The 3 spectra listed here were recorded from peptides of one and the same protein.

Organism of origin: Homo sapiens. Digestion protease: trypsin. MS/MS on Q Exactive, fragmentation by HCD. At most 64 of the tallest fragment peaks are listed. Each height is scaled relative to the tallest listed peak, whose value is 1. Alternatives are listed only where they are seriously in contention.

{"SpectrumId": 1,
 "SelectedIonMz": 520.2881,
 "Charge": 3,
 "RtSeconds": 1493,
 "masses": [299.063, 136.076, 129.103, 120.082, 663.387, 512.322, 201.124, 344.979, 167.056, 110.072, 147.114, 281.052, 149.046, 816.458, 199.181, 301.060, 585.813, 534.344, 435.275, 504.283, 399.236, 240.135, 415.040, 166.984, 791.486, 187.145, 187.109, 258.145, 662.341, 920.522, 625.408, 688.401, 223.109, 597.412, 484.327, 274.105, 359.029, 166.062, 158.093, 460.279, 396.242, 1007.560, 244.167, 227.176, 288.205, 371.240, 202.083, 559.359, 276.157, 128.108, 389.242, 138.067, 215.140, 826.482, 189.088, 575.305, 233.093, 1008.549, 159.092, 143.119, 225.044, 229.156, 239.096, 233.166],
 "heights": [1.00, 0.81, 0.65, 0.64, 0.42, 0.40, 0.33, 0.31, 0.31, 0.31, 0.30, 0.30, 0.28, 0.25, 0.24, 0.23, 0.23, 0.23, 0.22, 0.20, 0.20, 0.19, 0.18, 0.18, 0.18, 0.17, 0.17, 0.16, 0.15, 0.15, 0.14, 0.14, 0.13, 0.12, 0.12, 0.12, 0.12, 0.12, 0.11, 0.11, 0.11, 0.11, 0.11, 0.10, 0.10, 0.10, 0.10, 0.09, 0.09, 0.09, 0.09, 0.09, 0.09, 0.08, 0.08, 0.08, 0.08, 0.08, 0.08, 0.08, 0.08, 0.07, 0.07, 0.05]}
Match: IRELISNASDALEK - 0.99
Annotation: 129.103 [y1-H2O]; 147.114 [y1]; 258.145 [y2-H2O]; 276.157 [y2]; 371.240 [a3]; 389.242 [y3]; 399.236 [b3]; 460.279 [y4]; 484.327 [a4]; 512.322 [b4]; 575.305 [y5]; 585.813 [b11++]; 597.412 [a5]; 625.408 [b5]; 662.341 [y6]; 826.482 [b7]

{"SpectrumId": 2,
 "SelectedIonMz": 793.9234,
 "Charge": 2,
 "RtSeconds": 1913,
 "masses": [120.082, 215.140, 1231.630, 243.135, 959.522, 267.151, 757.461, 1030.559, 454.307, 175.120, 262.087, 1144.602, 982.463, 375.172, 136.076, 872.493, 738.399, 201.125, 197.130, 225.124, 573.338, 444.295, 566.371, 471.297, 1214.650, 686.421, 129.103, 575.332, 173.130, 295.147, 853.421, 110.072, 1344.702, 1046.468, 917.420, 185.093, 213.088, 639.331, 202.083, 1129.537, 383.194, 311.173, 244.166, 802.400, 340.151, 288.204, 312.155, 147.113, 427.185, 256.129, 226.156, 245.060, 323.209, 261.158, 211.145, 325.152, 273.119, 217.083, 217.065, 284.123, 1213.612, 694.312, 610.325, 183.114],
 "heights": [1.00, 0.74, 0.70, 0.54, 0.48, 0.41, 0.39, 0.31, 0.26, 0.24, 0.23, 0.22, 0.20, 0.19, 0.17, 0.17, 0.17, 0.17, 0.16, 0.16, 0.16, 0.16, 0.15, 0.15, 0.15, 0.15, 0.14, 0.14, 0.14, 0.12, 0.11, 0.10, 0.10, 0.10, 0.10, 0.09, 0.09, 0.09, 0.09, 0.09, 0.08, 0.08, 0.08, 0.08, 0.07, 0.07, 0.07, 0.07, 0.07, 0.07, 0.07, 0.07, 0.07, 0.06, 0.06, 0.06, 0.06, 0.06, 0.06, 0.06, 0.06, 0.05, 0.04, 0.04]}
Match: ELISNASDALEK[Formyl]LR - 0.90
Annotation: 173.130 [internal IS-CO]; 175.120 [y1]; 183.114 [internal IS-H2O]; 201.125 [internal IS]; 202.083 [internal SN]; 215.140 [a2]; 225.124 [b2-H2O]; 243.135 [b2]; 273.119 [internal SNA]; 288.204 [y2]; 444.295 [y3]; 573.338 [y4]; 610.325 [b6-H2O]; 686.421 [y5]; 757.461 [y6]; 872.493 [y7]; 959.522 [y8]; 1030.559 [y9]; 1144.602 [y10]; 1213.612 [y11-H2O]; 1231.630 [y11]

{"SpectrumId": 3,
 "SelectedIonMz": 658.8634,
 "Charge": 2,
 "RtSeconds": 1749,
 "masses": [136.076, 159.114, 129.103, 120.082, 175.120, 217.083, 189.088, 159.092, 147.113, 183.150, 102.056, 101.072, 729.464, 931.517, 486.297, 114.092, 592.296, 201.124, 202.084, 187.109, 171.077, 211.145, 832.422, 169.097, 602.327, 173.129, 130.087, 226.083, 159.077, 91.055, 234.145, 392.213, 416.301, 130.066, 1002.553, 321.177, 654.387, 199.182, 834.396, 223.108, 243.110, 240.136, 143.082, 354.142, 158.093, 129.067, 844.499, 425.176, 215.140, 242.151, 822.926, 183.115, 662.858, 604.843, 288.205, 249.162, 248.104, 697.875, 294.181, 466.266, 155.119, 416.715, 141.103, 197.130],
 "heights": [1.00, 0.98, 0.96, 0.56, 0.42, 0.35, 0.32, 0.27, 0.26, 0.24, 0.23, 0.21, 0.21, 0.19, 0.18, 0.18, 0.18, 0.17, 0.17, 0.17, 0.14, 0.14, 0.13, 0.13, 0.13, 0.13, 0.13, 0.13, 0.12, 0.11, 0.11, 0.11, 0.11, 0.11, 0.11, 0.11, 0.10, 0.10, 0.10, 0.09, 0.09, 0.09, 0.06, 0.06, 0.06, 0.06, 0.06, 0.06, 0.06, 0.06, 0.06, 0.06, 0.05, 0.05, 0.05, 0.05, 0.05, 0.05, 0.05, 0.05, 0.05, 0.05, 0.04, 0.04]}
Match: ISNASDALEKLR - 0.99
Annotation: 102.056 [Imm-E]; 158.093 [y1-NH3]; 173.129 [a2]; 175.120 [y1]; 183.115 [b2-H2O]; 201.124 [b2]; 288.205 [y2]; 416.301 [y3]; 466.266 [y8++]; 602.327 [y11++]; 729.464 [y6]; 844.499 [y7]; 931.517 [y8]; 1002.553 [y9]

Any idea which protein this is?
Heat shock protein 75 kDa, mitochondrial (TRAP1, Q12931).

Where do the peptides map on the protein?
IRELISNASDALEK (113-126), ELISNASDALEKLR (115-128), ISNASDALEKLR (117-128).

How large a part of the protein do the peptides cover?
The peptides include 16 of the 704 residues of the protein (2%).